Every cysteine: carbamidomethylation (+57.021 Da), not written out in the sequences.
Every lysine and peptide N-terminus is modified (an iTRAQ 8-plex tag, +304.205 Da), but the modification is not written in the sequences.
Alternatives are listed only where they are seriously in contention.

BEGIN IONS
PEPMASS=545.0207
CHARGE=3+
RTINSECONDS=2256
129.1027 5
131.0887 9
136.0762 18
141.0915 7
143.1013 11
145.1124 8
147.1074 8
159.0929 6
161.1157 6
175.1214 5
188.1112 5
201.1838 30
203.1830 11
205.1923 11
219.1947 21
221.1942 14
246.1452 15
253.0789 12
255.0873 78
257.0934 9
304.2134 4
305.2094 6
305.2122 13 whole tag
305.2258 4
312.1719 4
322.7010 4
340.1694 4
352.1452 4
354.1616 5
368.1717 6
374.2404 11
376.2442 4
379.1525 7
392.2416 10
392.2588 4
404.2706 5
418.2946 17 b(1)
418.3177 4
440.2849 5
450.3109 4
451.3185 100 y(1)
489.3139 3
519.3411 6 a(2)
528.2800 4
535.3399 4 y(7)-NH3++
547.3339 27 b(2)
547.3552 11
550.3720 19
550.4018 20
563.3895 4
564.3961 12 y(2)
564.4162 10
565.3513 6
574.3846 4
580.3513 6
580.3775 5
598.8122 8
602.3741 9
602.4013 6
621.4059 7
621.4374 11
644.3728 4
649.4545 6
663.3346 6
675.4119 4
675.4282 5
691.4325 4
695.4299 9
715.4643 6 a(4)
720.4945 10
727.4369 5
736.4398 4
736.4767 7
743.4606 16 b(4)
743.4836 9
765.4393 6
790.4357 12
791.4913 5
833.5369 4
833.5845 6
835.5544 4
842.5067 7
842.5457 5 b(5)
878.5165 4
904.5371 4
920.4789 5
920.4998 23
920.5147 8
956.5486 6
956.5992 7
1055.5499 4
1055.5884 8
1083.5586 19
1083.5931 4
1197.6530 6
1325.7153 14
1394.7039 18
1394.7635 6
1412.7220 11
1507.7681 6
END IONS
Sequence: LEPVVNLLK
How sure: 0.99
Modifications: only the fixed ones | Calculated mass: 1632.0436 Da | Precursor mass error: -2.0 ppm | Cleavages seen: 6 of 8 | Residues the ladder does not order: P3-V4, N6-L7

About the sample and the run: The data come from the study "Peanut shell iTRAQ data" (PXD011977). Organism of origin: Arachis hypogaea. Experimental condition: run type: fraction series; material: shell; extract: high-pH reversed-phase peptide fraction; itraq channels: mixed treatment conditions. Protease used: trypsin. Note that the instrument was TripleTOF 5600.